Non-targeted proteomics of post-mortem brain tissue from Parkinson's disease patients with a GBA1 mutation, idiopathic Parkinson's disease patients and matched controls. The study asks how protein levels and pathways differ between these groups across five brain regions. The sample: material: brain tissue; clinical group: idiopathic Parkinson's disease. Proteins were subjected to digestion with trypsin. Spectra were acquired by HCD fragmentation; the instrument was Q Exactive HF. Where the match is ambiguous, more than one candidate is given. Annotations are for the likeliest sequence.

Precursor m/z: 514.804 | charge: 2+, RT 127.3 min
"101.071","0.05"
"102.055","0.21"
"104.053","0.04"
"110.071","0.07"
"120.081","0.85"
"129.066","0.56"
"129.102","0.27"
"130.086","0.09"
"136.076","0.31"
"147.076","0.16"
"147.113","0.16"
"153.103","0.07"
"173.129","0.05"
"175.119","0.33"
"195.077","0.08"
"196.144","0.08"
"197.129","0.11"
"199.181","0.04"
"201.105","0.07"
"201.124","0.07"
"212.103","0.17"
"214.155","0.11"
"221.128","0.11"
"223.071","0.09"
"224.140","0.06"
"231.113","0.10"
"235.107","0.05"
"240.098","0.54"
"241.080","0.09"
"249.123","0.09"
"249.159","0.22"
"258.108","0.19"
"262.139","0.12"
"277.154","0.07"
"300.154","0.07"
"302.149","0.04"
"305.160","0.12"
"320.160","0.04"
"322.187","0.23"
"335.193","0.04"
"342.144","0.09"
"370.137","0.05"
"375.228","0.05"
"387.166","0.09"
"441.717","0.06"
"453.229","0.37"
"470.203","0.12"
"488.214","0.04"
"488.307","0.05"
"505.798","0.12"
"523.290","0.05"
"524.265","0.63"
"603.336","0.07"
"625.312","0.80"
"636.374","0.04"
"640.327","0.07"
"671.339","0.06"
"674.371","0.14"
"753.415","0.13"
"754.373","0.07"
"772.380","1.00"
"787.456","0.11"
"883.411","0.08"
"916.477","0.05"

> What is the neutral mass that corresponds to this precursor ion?
1027.593 Da, which is the difference m/z − 1.00728 multiplied by 2.

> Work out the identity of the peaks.
524.27  b5-NH3
129.10  y1-H2O
147.11  y1
674.37  y6
505.80  p-H2O²⁺
262.14  y2
787.46  y7
214.16  a2
130.09  y1-NH3
603.34  y5
224.14  b2-H2O
101.07  a1
488.31  y4
523.29  b5-H2O
375.23  y3
636.37  b6-H2O

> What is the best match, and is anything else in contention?
QLLADLIDK - 99%

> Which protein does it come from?
Plexin-A4 (PLXNA4, Q9HCM2), residues 1407 to 1415.

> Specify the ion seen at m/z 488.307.
What appears at m/z 488.307 is y4, namely the last 4 residues (LIDK), charge 1+.